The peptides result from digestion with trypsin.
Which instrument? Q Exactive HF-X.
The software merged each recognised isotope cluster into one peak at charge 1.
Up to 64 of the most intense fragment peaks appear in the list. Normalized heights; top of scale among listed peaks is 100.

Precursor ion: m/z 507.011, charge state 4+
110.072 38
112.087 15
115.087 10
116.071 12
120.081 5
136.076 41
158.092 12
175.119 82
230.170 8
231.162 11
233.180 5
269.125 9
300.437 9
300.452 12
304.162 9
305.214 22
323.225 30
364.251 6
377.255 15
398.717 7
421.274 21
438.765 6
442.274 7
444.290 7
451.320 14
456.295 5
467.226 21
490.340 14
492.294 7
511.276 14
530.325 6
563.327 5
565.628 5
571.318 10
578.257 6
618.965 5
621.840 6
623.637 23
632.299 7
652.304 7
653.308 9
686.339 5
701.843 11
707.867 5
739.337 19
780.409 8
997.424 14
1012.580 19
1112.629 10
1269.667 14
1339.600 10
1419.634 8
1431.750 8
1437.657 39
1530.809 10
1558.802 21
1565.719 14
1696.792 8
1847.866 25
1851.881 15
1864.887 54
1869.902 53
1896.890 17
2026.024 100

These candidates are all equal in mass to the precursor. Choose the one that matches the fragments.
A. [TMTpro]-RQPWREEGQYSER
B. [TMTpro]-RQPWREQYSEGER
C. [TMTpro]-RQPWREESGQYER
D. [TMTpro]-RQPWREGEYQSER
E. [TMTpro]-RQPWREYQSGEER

Choice C ([TMTpro]-RQPWREESGQYER).

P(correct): 0.99
Ions assigned: 175.119 is y1, 136.076 is Imm-Y, 305.214 is tag ion, 467.226 is y3, 1558.802 is b10, 739.337 is y6, 112.087 is Imm-R-NH3, 997.424 is y8, 1269.667 is b7-NH3, 158.092 is y1-NH3, 231.162 is b1^2+, 1530.809 is a10, 1339.600 is y10, 304.162 is y2, 1419.634 is y11-NH3, 652.304 is y5, 578.257 is y4-NH3